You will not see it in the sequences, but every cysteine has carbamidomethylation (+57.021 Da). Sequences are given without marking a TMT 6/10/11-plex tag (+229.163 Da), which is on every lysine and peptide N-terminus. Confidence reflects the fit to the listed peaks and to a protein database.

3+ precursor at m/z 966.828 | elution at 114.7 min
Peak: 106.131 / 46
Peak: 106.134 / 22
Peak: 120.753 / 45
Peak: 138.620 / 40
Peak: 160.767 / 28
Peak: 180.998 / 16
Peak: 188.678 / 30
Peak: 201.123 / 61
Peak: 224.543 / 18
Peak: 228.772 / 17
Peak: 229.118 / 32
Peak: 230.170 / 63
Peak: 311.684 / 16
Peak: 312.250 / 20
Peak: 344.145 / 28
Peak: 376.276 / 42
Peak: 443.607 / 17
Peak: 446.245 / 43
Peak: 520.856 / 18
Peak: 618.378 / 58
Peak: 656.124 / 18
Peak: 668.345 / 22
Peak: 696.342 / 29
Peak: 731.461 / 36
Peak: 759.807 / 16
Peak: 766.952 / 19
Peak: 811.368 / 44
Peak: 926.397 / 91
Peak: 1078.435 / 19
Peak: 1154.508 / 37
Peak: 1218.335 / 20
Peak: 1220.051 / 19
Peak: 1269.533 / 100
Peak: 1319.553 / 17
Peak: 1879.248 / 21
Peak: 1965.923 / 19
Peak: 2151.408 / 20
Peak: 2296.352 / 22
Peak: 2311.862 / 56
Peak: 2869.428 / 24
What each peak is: tag ion = 230.170; internal DDL = 344.145; y(1) = 376.276; b(2) = 446.245; y(4) = 618.378; a(4) = 668.345; b(4) = 696.342; y(5) = 731.461; b(5) = 811.368; b(6) = 926.397; b(8) = 1154.508; b(9) = 1269.533
What it could be:
* TDSYDDLDDLMADLELLIGNAK | 0.90
Modified residues: only the fixed ones
Elemental formula: C120[13C]8H206N26[15N]2O45S
Theoretical neutral mass: 2897.4622 Da
Intensity explained: 45%
Order not shown by the fragments: T1-D2, S3-Y4, L7-D8, L10-L17, G19-A21

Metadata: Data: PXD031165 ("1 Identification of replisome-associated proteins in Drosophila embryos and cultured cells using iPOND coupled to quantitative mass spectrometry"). The analysed material came from Drosophila melanogaster. iPOND (isolation of proteins on nascent DNA) coupled to TMT quantitative proteomics was used to identify replication fork-associated proteins in post-MZT Drosophila embryos and cultured S2 cells. EdU pulse-labelled samples were compared with thymidine chase controls across biological replicates multiplexed in one TMT experiment per system. Digest: trypsin. MS/MS fragmentation: HCD.